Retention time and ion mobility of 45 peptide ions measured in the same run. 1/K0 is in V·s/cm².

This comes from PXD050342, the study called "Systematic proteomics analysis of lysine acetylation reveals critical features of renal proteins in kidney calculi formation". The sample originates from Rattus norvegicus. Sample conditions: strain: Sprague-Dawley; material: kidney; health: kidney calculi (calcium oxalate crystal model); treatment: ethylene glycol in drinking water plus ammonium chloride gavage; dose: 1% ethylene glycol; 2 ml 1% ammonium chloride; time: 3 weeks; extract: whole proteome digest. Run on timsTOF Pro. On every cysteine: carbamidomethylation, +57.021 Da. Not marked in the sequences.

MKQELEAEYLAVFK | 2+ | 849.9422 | 63.9 min | 1.191
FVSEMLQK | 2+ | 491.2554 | 31.4 min | 0.850
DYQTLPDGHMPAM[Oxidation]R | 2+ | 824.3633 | 28.3 min | 1.065
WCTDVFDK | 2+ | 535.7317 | 43.2 min | 0.888
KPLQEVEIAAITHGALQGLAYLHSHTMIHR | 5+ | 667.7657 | 78.4 min | 0.920
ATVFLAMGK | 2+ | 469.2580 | 46.4 min | 0.835
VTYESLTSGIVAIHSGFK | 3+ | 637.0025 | 66.3 min | 0.959
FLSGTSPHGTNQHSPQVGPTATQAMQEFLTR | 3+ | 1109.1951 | 62.4 min | 1.229
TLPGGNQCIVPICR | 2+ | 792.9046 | 47.8 min | 1.048
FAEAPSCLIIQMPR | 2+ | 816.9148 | 71.2 min | 1.103
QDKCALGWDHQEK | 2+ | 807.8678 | 13.1 min | 1.058
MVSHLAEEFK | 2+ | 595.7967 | 26.8 min | 0.959
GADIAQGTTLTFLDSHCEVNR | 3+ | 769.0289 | 56.6 min | 0.983
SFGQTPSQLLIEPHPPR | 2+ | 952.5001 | 53.1 min | 1.217
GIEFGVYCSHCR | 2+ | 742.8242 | 34.5 min | 1.060
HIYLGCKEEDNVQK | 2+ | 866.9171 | 12.9 min | 1.159
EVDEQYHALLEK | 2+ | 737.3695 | 31.5 min | 1.029
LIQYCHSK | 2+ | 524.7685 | 9.1 min | 0.900
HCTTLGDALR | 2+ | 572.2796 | 18.3 min | 0.936
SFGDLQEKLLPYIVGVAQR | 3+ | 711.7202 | 82.2 min | 1.004
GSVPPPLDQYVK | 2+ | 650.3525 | 53.7 min | 0.985
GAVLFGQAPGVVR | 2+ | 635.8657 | 52.5 min | 0.972
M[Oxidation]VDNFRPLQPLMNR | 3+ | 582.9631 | 51.0 min | 0.833
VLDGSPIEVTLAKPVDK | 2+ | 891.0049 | 53.6 min | 1.240
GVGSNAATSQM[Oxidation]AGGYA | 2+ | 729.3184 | 25.7 min | 1.006
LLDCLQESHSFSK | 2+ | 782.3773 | 35.7 min | 1.101
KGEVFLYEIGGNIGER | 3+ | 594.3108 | 59.5 min | 0.852
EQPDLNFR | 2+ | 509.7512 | 30.7 min | 0.874
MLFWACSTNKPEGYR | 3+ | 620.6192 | 50.7 min | 0.840
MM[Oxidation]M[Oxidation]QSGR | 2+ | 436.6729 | 5.2 min | 0.784
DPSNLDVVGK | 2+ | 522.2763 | 25.9 min | 0.864
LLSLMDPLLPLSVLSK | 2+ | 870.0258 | 86.7 min | 1.150
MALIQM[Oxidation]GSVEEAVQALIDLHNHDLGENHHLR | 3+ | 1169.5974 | 80.2 min | 1.312
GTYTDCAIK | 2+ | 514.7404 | 14.0 min | 0.876
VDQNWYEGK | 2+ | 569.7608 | 25.0 min | 0.894
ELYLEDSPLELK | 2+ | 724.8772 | 67.7 min | 1.043
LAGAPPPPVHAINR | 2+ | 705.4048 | 26.5 min | 1.011
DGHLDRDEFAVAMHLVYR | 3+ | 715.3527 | 64.0 min | 1.013
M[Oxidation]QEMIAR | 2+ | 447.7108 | 11.4 min | 0.839
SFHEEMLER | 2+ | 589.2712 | 21.7 min | 0.927
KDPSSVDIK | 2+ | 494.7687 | 9.1 min | 0.869
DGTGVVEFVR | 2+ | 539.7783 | 44.1 min | 0.905
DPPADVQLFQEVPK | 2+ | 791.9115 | 61.6 min | 1.108
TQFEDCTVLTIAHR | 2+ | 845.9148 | 45.9 min | 1.155
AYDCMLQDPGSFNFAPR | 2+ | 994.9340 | 68.4 min | 1.184